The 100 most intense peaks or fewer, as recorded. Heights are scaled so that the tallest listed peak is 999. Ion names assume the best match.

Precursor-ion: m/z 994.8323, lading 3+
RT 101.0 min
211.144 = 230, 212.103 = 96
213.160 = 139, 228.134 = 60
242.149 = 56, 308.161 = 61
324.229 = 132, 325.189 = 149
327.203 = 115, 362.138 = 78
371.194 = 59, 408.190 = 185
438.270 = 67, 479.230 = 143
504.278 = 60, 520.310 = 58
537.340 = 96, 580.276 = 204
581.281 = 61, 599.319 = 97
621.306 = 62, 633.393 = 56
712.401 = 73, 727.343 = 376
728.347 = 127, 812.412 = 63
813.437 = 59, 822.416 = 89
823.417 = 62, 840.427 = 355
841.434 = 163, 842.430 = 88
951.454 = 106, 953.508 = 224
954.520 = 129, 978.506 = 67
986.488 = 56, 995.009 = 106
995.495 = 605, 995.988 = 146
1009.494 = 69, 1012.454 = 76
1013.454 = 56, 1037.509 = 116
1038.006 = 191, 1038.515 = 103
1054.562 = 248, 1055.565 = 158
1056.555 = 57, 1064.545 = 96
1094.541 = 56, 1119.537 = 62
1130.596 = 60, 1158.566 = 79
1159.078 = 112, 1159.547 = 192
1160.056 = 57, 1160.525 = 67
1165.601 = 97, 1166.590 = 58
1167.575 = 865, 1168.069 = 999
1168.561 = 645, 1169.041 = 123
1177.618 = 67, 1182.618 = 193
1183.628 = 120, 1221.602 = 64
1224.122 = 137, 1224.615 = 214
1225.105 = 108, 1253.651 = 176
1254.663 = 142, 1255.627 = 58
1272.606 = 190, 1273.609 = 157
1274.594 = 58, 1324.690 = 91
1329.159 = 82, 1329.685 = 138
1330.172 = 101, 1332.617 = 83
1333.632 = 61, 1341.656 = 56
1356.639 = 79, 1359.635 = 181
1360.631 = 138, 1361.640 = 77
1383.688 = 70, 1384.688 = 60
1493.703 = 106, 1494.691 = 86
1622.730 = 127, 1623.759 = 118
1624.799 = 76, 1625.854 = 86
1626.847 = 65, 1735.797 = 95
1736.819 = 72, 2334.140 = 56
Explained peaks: 408.190 -> y3, 479.230 -> y4, 580.276 -> y5, 727.343 -> y6, 840.427 -> y7, 953.508 -> y8, 1054.562 -> y9, 1182.618 -> y10, 1253.651 -> y11, 1324.690 -> y12, 812.412 -> y15(2+), 621.306 -> b5, 1012.454 -> b8, 1272.606 -> b10, 1359.635 -> b11, 822.416 -> y7-18, 1165.601 -> y10-17, 371.194 -> internal PTTA, 581.281 -> y5 M+1, 728.347 -> y6 M+1, 823.417 -> y7-18 M+1, 841.434 -> y7 M+1, 842.430 -> y7 M+2, 954.520 -> y8 M+1, 1013.454 -> b8 M+1, 1055.565 -> y9 M+1, 1183.628 -> y10 M+1, 1254.663 -> y11 M+1, 1273.609 -> b10 M+1, 1360.631 -> b11 M+1, 1361.640 -> b11 M+2
Peptide candidates:
1. MKFDVFEDFISPTTAAQTLLFTAC[+71.0371]SK (0.99)
Modifications: propionamide on C24 | From protein: Importin-7 (IPO7, O95373) | Location: 378-403 | Stretches of unproven order: M1-V5, F6-D8, F9-I10, P12-T14, C24-K26

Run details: The sample was taken from Homo sapiens. Protease used: trypsin. Recorded with HCD fragmentation (instrument: Q Exactive HF).